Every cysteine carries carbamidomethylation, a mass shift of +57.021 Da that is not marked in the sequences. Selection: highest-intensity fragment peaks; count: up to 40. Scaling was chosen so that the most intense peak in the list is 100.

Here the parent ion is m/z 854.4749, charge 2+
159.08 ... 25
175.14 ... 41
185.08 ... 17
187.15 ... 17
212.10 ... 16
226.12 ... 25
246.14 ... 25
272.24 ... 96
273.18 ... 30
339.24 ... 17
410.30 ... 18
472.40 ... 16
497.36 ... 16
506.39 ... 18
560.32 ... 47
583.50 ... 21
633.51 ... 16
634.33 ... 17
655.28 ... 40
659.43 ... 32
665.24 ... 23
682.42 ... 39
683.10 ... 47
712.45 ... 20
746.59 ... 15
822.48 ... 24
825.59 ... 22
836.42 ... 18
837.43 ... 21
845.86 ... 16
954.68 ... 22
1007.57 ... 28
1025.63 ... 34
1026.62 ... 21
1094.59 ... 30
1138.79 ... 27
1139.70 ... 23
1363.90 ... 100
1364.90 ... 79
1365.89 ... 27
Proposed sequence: DTKPQLAELHVLSTR
ID confidence: almost certain
PTMs: none; Chemical formula: C74H126N22O24; Mass error: +2.2 ppm; Share of listed intensity explained: 41%; Bonds covered: 8 of 14; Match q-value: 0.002; Organism: Trypanosoma brucei; Order not shown by the fragments: D1-T2, P4-Q5, H10-T14
Annotation:
y1 175.14
y12^2 682.42
y6 712.45
y13^2 746.59
y7 825.59
prec-H2O^2 845.86
y8 954.68
y9-H2O 1007.57
y9 1025.63
y9+i 1026.62
y10 1138.79
y10+i 1139.70
y12 1363.90
y12+i 1364.90

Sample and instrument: The analysed material came from Trypanosoma brucei. Experimental condition: strain: procyclic form 29-13; material: mitochondrial extract; extract: streptavidin pulldown of biotinylated proteins; genotype: RESC6-TurboID, RESC14 RNAi. Peptides were produced with trypsin as the protease. Fragmentation: HCD; instrument: Orbitrap Fusion Lumos. The fragment scans are low resolution (about ±0.5 m/z).